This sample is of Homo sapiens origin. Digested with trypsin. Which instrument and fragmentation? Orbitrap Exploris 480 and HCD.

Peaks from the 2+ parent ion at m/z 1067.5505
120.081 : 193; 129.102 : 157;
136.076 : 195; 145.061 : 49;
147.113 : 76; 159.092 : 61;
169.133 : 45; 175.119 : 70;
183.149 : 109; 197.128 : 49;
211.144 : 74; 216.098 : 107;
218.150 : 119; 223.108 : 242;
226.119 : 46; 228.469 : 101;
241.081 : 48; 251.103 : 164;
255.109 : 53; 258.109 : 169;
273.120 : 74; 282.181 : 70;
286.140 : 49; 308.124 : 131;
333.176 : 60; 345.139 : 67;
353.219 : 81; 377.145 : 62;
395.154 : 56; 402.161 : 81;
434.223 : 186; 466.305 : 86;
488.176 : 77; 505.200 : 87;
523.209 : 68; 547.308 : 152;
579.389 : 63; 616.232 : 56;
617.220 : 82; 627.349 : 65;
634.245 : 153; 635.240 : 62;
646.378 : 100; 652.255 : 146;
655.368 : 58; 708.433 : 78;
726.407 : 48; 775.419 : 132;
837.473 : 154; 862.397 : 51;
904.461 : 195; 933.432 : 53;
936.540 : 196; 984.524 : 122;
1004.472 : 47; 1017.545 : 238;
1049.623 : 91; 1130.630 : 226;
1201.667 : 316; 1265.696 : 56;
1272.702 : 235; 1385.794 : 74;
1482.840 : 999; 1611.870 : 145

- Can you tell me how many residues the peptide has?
  The peptide is 20 residues long.

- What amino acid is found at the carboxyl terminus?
  K, that is, lysine.

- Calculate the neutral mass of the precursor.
  Neutral mass: 2133.086 Da; formula: (m/z − 1.00728) × 2.

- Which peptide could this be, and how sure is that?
  - SYGSQEPLAALLEEVITDAK: 99%

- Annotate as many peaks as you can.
  y1-H2O at 129.102, imm(Y) at 136.076, internal GS at 145.061, y1 at 147.113, internal PL-CO at 183.149, internal PL at 211.144, internal SQ at 216.098, y2 at 218.150, a2 at 223.108, b2 at 251.103, internal GSQ-H2O at 255.109, internal QE at 258.109, internal GSQ at 273.120, internal PLA at 282.181, b3 at 308.124, y3 at 333.176, internal SQE at 345.139, internal PLAA at 353.219, b4-H2O at 377.145, b4 at 395.154, internal GSQE at 402.161, y4 at 434.223, internal PLAAL at 466.305, b5-H2O at 505.200, b5 at 523.209, y5 at 547.308, internal PLAALL at 579.389, b6-H2O at 634.245, y6 at 646.378, b6 at 652.255, y7 at 775.419, b8 at 862.397, y8 at 904.461, b9 at 933.432, b10 at 1004.472, y9 at 1017.545, y10 at 1130.630, y11 at 1201.667, y12 at 1272.702, y13 at 1385.794, y14 at 1482.840, y15 at 1611.870

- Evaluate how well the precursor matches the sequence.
  Theoretical m/z 1067.5493; mass error +1.1 ppm.